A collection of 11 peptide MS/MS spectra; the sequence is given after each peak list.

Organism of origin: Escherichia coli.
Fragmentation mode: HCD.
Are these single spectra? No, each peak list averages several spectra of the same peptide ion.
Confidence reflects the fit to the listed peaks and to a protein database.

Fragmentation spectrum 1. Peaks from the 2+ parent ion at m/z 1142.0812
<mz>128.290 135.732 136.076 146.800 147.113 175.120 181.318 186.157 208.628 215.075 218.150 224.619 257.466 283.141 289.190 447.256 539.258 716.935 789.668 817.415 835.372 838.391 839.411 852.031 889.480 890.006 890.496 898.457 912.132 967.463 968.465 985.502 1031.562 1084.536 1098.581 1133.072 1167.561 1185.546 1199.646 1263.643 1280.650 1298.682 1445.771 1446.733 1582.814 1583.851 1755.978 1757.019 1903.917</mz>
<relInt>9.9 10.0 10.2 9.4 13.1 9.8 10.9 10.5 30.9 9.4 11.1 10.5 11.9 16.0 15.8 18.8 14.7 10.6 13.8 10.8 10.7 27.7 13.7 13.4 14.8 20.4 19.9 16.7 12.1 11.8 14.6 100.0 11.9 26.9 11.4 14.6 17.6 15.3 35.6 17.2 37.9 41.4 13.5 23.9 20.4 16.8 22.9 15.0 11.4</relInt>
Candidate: EGMIGNVHFVTIPANANASAAAK
ID confidence: high, 99%
Other possibilities: n/a
Modified residues: none
Ions assigned: [(147.113, "y1"), (218.150, "y2"), (289.190, "y3"), (447.256, "y5"), (817.415, "y9"), (985.502, "y11"), (1098.581, "y12"), (1199.646, "y13"), (1445.771, "y15"), (1582.814, "y16"), (898.457, "y18 2+"), (838.391, "b8"), (1084.536, "b10"), (1185.546, "b11"), (1298.682, "b12"), (889.480, "y18-H2O 2+"), (967.463, "b9-H2O"), (968.465, "b9-NH3"), (1167.561, "b11-H2O"), (1280.650, "b12-H2O"), (1133.072, "parent-H2O 2+"), (283.141, "int(PAN)"), (539.258, "int(PANANA)")]

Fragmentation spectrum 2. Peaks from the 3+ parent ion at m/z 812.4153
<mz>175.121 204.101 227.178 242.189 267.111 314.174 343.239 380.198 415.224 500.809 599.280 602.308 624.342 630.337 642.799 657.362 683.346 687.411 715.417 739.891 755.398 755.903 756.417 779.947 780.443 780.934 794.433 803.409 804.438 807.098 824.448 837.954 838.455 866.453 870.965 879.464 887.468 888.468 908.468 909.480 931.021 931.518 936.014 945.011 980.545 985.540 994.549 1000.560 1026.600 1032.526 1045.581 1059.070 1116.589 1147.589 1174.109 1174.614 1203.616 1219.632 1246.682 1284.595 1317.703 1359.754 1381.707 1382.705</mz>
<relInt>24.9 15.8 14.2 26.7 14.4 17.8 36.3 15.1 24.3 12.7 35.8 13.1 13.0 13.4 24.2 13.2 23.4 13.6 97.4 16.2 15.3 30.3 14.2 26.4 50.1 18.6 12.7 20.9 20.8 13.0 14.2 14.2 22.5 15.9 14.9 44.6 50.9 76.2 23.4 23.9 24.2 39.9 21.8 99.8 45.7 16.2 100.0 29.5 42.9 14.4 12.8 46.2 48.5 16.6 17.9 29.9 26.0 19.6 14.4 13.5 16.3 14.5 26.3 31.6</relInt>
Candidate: EQHRPATPYERIPVTLVEDNA
ID confidence: fairly high, 90%
Other possibilities: n/a
Modified residues: none
Ions assigned: [(204.101, "y2"), (683.346, "b11 2+"), (739.891, "b12 2+"), (837.954, "b14 2+"), (888.468, "b15 2+"), (945.011, "b16 2+"), (994.549, "b17 2+"), (1059.070, "b18 2+"), (1116.589, "b19 2+"), (879.464, "b15-H2O 2+"), (936.014, "b16-H2O 2+"), (985.540, "b17-H2O 2+"), (756.417, "int(PYERIP)"), (838.455, "b14 2+ iso1")]

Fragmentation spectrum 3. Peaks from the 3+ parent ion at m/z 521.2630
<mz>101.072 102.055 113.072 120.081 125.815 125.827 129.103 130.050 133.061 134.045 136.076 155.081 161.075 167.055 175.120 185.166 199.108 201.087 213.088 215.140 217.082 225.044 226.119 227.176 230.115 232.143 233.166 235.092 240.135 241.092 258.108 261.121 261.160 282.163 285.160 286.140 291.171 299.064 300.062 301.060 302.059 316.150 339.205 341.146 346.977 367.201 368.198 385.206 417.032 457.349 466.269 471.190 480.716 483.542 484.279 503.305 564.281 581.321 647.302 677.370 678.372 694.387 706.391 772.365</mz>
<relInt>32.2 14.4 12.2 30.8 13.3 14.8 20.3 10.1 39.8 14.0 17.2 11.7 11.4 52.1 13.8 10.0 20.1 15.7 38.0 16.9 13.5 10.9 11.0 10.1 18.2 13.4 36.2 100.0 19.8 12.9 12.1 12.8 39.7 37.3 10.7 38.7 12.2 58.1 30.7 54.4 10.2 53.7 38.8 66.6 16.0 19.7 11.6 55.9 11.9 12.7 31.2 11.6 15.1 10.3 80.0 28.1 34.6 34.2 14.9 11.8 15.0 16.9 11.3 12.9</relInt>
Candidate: EGVVVPPVPDQEPEA
ID confidence: fairly high, 90%
Other possibilities: n/a
Modified residues: none
Ions assigned: [(316.150, "y3"), (286.140, "b3"), (385.206, "b4"), (484.279, "b5"), (581.321, "b6"), (678.372, "b7"), (201.087, "y2-H2O"), (367.201, "b4-H2O"), (466.269, "b5-H2O"), (102.055, "a1"), (341.146, "int(PDQ)"), (101.072, "immonium Q")]

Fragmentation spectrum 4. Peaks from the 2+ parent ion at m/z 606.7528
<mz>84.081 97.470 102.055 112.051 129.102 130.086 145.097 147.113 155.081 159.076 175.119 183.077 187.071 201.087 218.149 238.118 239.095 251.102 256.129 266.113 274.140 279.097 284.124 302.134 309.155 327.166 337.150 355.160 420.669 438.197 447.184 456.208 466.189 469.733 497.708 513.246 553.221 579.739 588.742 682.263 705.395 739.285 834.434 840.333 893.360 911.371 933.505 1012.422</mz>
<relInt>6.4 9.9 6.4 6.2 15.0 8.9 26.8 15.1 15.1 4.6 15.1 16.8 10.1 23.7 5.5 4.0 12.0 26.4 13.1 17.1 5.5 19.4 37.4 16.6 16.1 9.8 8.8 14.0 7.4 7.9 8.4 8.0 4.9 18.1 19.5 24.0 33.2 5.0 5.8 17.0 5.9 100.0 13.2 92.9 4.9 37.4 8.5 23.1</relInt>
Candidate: EATATGESC(cam)MR
ID confidence: high, 99%
Other possibilities: n/a
Modified residues: carbamidomethylation on C9
Ions assigned: [(175.119, "y1"), (466.189, "y3"), (553.221, "y4"), (682.263, "y5"), (739.285, "y6"), (840.333, "y7"), (420.669, "y7 2+"), (911.371, "y8"), (1012.422, "y9"), (201.087, "b2"), (302.134, "b3"), (893.360, "y8-H2O"), (447.184, "y8-H2O 2+"), (497.708, "y9-H2O 2+"), (183.077, "b2-H2O"), (284.124, "b3-H2O"), (355.160, "b4-H2O"), (456.208, "b5-H2O"), (102.055, "a1"), (274.140, "a3"), (159.076, "int(TG)"), (187.071, "int(GE)")]

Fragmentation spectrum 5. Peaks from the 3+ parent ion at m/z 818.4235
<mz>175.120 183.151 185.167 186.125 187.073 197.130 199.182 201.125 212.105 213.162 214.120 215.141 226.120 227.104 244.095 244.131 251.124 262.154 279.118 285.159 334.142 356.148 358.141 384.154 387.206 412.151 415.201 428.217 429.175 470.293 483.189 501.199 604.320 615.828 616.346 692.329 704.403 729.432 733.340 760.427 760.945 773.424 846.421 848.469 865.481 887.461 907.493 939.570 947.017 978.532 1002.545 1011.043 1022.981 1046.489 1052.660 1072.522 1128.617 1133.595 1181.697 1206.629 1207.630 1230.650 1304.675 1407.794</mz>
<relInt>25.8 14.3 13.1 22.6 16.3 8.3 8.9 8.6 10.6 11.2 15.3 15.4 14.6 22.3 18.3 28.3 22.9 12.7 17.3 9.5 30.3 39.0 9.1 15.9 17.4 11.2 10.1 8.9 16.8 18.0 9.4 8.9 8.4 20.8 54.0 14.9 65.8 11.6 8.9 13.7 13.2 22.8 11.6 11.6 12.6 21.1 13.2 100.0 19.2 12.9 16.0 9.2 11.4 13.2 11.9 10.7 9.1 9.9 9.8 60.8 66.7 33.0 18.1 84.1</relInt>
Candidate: EGFVEQNEIPEELPLLPKESR
ID confidence: high, 99%
Other possibilities: n/a
Modified residues: none
Ions assigned: [(175.120, "y1"), (262.154, "y2"), (616.346, "y5"), (729.432, "y6"), (939.570, "y8"), (470.293, "y8 2+"), (1052.660, "y9"), (1181.697, "y10"), (1407.794, "y12"), (704.403, "y12 2+"), (760.945, "y13 2+"), (1011.043, "y17 2+"), (187.073, "b2"), (334.142, "b3"), (1046.489, "b9"), (415.201, "b4-H2O"), (227.104, "int(PE)"), (244.095, "int(NE)"), (356.148, "int(PEE)"), (501.199, "int(EQNE)")]

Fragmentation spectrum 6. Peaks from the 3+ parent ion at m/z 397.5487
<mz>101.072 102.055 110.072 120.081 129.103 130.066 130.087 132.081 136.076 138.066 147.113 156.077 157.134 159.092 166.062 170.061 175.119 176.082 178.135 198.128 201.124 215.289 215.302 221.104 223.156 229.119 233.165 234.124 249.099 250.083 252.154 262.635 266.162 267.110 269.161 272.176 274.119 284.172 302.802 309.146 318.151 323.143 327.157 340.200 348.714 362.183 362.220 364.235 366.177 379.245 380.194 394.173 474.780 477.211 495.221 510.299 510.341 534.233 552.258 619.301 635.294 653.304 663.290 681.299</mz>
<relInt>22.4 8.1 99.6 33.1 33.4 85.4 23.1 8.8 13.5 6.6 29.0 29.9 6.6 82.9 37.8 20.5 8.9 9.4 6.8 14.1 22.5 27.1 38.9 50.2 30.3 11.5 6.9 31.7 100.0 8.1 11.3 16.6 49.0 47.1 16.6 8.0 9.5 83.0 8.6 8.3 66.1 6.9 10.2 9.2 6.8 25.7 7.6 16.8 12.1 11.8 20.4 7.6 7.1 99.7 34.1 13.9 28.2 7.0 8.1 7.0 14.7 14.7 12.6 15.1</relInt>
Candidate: EHLDWLLHK
ID confidence: high, 99%
Other possibilities: n/a
Modified residues: none
Ions assigned: [(147.113, "y1"), (284.172, "y2"), (510.341, "y4"), (348.714, "y5 2+"), (267.110, "b2"), (380.194, "b3"), (495.221, "b4"), (681.299, "b5"), (129.103, "y1-H2O"), (130.087, "y1-NH3"), (266.162, "y2-H2O"), (379.245, "y3-H2O"), (340.200, "y5-NH3 2+"), (249.099, "b2-H2O"), (362.183, "b3-H2O"), (477.211, "b4-H2O"), (663.290, "b5-H2O"), (102.055, "a1"), (653.304, "a5"), (201.124, "int(LD-CO)"), (229.119, "int(LD)"), (364.235, "int(LLH)"), (366.177, "int(HLD)"), (552.258, "int(HLDW)"), (110.072, "immonium H"), (159.092, "immonium W")]

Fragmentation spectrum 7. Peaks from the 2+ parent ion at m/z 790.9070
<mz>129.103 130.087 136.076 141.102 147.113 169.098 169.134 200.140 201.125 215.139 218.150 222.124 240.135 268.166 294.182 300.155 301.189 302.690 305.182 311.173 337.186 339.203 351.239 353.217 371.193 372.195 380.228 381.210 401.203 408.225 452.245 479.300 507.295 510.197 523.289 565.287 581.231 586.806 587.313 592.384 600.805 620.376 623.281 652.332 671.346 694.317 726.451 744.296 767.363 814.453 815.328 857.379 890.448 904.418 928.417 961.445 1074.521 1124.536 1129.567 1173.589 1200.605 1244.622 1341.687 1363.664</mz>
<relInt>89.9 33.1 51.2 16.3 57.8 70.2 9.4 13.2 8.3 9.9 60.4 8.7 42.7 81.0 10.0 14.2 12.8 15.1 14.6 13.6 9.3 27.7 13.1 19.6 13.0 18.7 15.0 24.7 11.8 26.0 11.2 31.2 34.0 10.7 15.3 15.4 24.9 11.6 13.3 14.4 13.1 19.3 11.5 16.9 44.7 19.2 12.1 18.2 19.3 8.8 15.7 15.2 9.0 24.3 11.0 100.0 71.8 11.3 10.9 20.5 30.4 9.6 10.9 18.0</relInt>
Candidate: E(pyro)KPAVLGHDEAAYAK
ID confidence: high, 99%
Other possibilities: n/a
Modified residues: cyclisation to pyroglutamate on E1
Ions assigned: [(147.113, "y1"), (218.150, "y2"), (381.210, "y3"), (452.245, "y4"), (523.289, "y5"), (652.332, "y6"), (767.363, "y7"), (904.418, "y8"), (961.445, "y9"), (1074.521, "y10"), (1173.589, "y11"), (1244.622, "y12"), (1341.687, "y13"), (671.346, "y13 2+"), (240.135, "b2"), (337.186, "b3"), (408.225, "b4"), (507.295, "b5"), (620.376, "b6"), (339.203, "b7 2+"), (814.453, "b8"), (1129.567, "b11"), (565.287, "b11 2+"), (1200.605, "b12"), (600.805, "b12 2+"), (1363.664, "b13"), (129.103, "y1-H2O"), (130.087, "y1-NH3"), (200.140, "y2-H2O"), (201.125, "y2-NH3"), (222.124, "b2-H2O"), (380.228, "a4"), (479.300, "a5"), (592.384, "a6"), (141.102, "int(PA-CO)"), (169.098, "int(PA)"), (268.166, "int(PAV)"), (136.076, "immonium Y")]

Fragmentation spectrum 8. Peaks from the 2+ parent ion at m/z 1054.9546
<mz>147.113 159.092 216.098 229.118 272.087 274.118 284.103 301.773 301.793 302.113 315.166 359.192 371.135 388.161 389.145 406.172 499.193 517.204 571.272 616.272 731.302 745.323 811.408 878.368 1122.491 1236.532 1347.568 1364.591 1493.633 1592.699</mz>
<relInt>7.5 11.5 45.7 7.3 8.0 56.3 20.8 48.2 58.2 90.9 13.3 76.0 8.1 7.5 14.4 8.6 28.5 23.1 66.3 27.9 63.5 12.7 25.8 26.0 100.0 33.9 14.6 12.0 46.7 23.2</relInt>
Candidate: DWSQVEQNPFFC(cam)PDPDK
ID confidence: high, 99%
Other possibilities: n/a
Modified residues: carbamidomethylation on C12
Ions assigned: [(147.113, "y1"), (359.192, "y3"), (571.272, "y5"), (731.302, "y6"), (878.368, "y7"), (1122.491, "y9"), (1236.532, "y10"), (1364.591, "y11"), (1493.633, "y12"), (1592.699, "y13"), (302.113, "b2"), (389.145, "b3"), (517.204, "b4"), (616.272, "b5"), (1347.568, "y11-NH3"), (284.103, "b2-H2O"), (371.135, "b3-H2O"), (499.193, "b4-H2O"), (274.118, "a2"), (216.098, "int(SQ)"), (229.118, "int(VE)"), (315.166, "int(SQV)"), (159.092, "immonium W")]

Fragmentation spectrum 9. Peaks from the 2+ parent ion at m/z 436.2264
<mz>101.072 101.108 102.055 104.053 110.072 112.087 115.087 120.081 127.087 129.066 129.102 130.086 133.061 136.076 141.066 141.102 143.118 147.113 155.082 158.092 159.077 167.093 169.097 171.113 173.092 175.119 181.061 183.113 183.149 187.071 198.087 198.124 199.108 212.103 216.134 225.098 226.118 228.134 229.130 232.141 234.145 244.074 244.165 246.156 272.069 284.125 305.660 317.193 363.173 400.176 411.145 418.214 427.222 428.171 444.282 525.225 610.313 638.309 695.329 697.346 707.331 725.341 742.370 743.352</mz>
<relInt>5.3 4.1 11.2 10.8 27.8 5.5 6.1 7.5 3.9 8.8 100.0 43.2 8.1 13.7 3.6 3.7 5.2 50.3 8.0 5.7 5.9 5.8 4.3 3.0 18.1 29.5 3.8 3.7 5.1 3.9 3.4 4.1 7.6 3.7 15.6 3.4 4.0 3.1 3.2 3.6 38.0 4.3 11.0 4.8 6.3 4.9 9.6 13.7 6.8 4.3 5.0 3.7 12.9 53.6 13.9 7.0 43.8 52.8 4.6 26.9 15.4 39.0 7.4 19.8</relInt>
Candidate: E(pyro)C(cam)RPLSK
ID confidence: high, 99%
Other possibilities: n/a
Modified residues: cyclisation to pyroglutamate on E1 and carbamidomethylation on C2
Ions assigned: [(147.113, "y1"), (234.145, "y2"), (444.282, "y4"), (272.069, "b2"), (428.171, "b3"), (525.225, "b4"), (638.309, "b5"), (725.341, "b6"), (363.173, "b6 2+"), (129.102, "y1-H2O"), (130.086, "y1-NH3"), (216.134, "y2-H2O"), (411.145, "b3-NH3"), (707.331, "b6-H2O"), (244.074, "a2"), (400.176, "a3"), (610.313, "a5"), (697.346, "a6"), (427.222, "parent-H2O 2+"), (101.108, "immonium K"), (112.087, "immonium R-NH3")]

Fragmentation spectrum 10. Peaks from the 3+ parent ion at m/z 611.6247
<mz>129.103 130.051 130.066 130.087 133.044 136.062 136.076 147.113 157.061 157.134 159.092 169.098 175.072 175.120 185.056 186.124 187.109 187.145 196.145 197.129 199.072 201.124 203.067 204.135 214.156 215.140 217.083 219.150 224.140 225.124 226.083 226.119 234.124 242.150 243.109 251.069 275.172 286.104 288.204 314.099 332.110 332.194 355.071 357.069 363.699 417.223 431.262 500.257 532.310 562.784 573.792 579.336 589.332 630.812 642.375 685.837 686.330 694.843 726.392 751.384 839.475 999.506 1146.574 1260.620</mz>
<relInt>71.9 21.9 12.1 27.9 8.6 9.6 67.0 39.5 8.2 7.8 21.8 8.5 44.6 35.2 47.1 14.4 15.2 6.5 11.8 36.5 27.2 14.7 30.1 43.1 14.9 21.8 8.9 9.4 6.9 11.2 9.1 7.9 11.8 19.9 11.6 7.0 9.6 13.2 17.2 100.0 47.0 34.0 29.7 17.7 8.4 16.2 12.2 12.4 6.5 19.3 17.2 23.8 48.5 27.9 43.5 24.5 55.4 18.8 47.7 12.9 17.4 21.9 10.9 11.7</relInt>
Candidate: DSEIQNFC(cam)LHGTVGAGK
ID confidence: high, 99%
Other possibilities: n/a
Modified residues: carbamidomethylation on C8
Ions assigned: [(147.113, "y1"), (204.135, "y2"), (275.172, "y3"), (332.194, "y4"), (431.262, "y5"), (532.310, "y6"), (589.332, "y7"), (726.392, "y8"), (363.699, "y8 2+"), (839.475, "y9"), (999.506, "y10"), (500.257, "y10 2+"), (1146.574, "y11"), (573.792, "y11 2+"), (1260.620, "y12"), (630.812, "y12 2+"), (694.843, "y13 2+"), (751.384, "y14 2+"), (203.067, "b2"), (332.110, "b3"), (129.103, "y1-H2O"), (130.087, "y1-NH3"), (186.124, "y2-H2O"), (187.109, "y2-NH3"), (685.837, "y13-H2O 2+"), (686.330, "y13-NH3 2+"), (185.056, "b2-H2O"), (314.099, "b3-H2O"), (175.072, "a2"), (199.072, "int(SE-H2O)"), (201.124, "int(TV)"), (214.156, "int(IQ-CO)"), (217.083, "int(SE)"), (242.150, "int(IQ)"), (243.109, "int(QN)"), (133.044, "immonium C(cam)")]

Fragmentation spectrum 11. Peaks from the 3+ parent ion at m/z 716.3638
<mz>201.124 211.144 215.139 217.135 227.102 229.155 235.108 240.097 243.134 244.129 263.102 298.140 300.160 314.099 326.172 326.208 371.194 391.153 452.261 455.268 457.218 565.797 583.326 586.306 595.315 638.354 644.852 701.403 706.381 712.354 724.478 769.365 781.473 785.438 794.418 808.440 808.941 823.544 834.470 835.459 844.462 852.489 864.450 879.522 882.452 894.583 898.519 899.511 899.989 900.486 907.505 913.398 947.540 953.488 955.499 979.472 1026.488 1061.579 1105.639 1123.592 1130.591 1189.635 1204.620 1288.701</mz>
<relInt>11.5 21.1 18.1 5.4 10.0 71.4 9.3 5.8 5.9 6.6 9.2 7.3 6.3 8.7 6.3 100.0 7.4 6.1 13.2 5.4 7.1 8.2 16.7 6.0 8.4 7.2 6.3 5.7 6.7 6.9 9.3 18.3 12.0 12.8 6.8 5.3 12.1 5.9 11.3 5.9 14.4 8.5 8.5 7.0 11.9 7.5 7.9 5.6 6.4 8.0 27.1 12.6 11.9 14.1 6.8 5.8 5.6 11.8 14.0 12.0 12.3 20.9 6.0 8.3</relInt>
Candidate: DSEQASQLVQYLSTFFRK
ID confidence: fairly high, 90%
Other possibilities: n/a
Modified residues: none
Ions assigned: [(785.438, "y6"), (898.519, "y7"), (1061.579, "y8"), (1189.635, "y9"), (595.315, "y9 2+"), (1288.701, "y10"), (644.852, "y10 2+"), (701.403, "y11 2+"), (808.941, "y13 2+"), (844.462, "y14 2+"), (217.135, "y3-NH3 2+"), (586.306, "y9-H2O 2+"), (835.459, "y14-H2O 2+"), (899.989, "y15-NH3 2+"), (314.099, "b3-H2O"), (899.511, "y7 iso1"), (900.486, "y15-NH3 2+ iso1")]